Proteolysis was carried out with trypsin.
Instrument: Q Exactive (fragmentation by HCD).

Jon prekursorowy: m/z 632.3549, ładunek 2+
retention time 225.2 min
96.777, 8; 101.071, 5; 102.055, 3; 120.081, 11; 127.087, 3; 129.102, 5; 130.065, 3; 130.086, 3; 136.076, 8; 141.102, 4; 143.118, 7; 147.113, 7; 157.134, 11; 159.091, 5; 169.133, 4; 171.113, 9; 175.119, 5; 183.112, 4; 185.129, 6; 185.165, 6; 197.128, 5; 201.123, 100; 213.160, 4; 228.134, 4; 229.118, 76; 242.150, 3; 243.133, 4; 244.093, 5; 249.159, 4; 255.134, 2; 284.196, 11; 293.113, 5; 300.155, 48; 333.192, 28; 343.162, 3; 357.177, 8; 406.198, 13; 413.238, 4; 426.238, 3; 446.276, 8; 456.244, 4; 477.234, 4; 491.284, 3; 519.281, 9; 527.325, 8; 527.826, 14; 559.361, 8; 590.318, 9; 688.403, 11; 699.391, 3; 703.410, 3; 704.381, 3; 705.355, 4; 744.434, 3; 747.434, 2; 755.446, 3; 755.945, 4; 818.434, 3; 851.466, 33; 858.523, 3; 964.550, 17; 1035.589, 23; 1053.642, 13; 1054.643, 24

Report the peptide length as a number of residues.
A total of 10 residues.

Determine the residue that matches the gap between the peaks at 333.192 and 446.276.
The peaks are 113.084 apart, matching leucine or isoleucine (L/I) with residue mass 113.084.

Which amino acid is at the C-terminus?
Residue: lysine (K).

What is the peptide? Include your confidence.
{"DLALYELIWK": "99%"}

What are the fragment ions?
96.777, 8 ?; 101.071, 5 ?; 102.055, 3 imm(E); 120.081, 11 ?; 127.087, 3 ?; 129.102, 5 y1-H2O; 130.065, 3 ?; 130.086, 3 y1-NH3; 136.076, 8 imm(Y); 141.102, 4 ?; 143.118, 7 ?; 147.113, 7 y1; 157.134, 11 internal-LA-CO; 159.091, 5 imm(W); 169.133, 4 ?; 171.113, 9 ?; 175.119, 5 ?; 183.112, 4 ?; 185.129, 6 internal-LA; 185.165, 6 ?; 197.128, 5 ?; 201.123, 100 a2; 213.160, 4 ?; 228.134, 4 ?; 229.118, 76 b2; 242.150, 3 ?; 243.133, 4 internal-EL; 244.093, 5 ?; 249.159, 4 ?; 255.134, 2 ?; 284.196, 11 ?; 293.113, 5 internal-YE; 300.155, 48 b3; 333.192, 28 y2; 343.162, 3 ?; 357.177, 8 ?; 406.198, 13 internal-LYE; 413.238, 4 b4; 426.238, 3 y6(2+); 446.276, 8 y3; 456.244, 4 ?; 477.234, 4 internal-ALYE; 491.284, 3 ?; 519.281, 9 internal-LYEL; 527.325, 8 ?; 527.826, 14 ?; 559.361, 8 y4; 590.318, 9 ?; 688.403, 11 y5; 699.391, 3 ?; 703.410, 3 ?; 704.381, 3 ?; 705.355, 4 ?; 744.434, 3 ?; 747.434, 2 ?; 755.446, 3 ?; 755.945, 4 ?; 818.434, 3 b7; 851.466, 33 y6; 858.523, 3 ?; 964.550, 17 y7; 1035.589, 23 y8; 1053.642, 13 ?; 1054.643, 24 ?

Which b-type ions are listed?
b2, b3, b4 and b7.